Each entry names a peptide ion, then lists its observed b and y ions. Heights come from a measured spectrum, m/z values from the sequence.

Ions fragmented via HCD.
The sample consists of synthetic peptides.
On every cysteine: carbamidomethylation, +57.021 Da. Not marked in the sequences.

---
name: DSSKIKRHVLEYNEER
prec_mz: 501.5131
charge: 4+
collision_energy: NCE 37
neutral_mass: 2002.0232
mz: [175.119, 203.066, 304.162, 388.900, 418.193, 431.914, 433.204, 476.770, 486.268, 526.304, 531.277, 547.247, 582.846, 647.367, 710.310, 728.899, 793.426, 839.353]
RelativeIntensity: [1000, 180, 820, 90, 80, 80, 740, 140, 70, 300, 80, 870, 430, 610, 410, 180, 50, 230]
ann: ["y_1", "b_2", "y_2", "b_10+++", "b_4", "b_11+++", "y_3", "b_8++", "b_12+++", "b_9++", "b_5", "y_4", "b_10++", "b_11++", "y_5", "b_12++", "y_12++", "y_6"]

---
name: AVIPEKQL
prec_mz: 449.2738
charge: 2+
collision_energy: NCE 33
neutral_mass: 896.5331
mz: [132.102, 171.113, 260.160, 284.197, 307.679, 364.221, 388.255, 517.298, 614.351, 727.435, 766.446]
RelativeIntensity: [40, 720, 100, 60, 460, 40, 380, 100, 1000, 160, 20]
ann: ["y_1", "b_2", "y_2", "b_3", "y_5++", "y_6++", "y_3", "y_4", "y_5", "y_6", "b_7"]

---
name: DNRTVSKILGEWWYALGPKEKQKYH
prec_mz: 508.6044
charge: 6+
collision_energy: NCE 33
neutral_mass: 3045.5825
mz: [156.077, 230.077, 244.117, 319.140, 352.198, 353.198, 372.205, 386.178, 401.214, 409.900, 433.579, 447.235, 457.756, 480.767, 487.226, 487.933, 514.298, 529.293, 542.809, 549.960, 557.804, 586.294, 607.330, 614.346, 649.864, 673.326, 700.370, 703.389, 731.396, 801.421, 824.436, 832.431, 914.505, 960.526, 1057.579, 1114.600]
RelativeIntensity: [1000, 20, 10, 200, 20, 40, 50, 90, 20, 90, 140, 60, 90, 50, 130, 400, 60, 230, 50, 80, 650, 240, 220, 650, 700, 160, 90, 50, 320, 100, 50, 40, 40, 30, 20, 20]
ann: ["y_1", "b_2", "b_4++", "y_2", "y_5++", "y_8+++", "y_9+++", "b_3", "b_7++", "y_10+++", "y_11+++", "y_3", "b_8++", "y_7++", "b_4", "y_12+++", "b_9++", "y_8++", "b_10++", "y_13+++", "y_9++", "b_5", "b_11++", "y_10++", "y_11++", "b_6", "b_12++", "y_5", "y_12++", "b_7", "y_13++", "y_6", "b_8", "y_7", "y_8", "y_9"]